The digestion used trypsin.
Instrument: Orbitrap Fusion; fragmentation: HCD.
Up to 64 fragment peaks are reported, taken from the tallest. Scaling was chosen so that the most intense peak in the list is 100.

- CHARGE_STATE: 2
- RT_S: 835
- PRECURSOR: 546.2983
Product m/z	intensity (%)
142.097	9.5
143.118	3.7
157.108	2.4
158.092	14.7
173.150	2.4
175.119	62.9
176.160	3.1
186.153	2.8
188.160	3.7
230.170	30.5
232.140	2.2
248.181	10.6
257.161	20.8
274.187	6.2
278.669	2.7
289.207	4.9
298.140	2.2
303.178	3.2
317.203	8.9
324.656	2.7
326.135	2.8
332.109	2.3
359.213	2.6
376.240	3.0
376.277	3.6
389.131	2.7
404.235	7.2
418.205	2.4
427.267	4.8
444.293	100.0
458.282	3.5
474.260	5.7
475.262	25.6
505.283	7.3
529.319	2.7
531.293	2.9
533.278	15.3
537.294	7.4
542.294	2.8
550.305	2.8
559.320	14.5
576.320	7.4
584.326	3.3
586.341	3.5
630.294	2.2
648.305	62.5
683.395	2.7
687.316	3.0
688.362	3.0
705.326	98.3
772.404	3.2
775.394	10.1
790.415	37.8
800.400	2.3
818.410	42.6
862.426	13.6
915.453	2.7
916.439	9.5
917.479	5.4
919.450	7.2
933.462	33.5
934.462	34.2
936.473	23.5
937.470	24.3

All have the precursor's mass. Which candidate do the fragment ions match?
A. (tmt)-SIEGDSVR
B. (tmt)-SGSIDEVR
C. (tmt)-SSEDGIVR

C

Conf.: firm, 99%
Annotation:
- 157.108: y1-H2O
- 158.092: y1-NH3
- 175.119: y1
- 230.170: whole tag
- 257.161: y2-NH3
- 274.187: y2
- 289.207: a1
- 317.203: b1
- 332.109: internal-SED
- 376.240: a2
- 389.131: internal-SEDG
- 404.235: b2
- 427.267: y4-NH3
- 444.293: y4
- 505.283: a3
- 533.278: b3
- 537.294: prec-H2O²⁺
- 542.294: y5-NH3
- 559.320: y5
- 630.294: b4-H2O
- 648.305: b4
- 687.316: b5-H2O
- 688.362: y6
- 705.326: b5
- 775.394: y7
- 790.415: a6
- 800.400: b6-H2O
- 818.410: b6
- 917.479: b7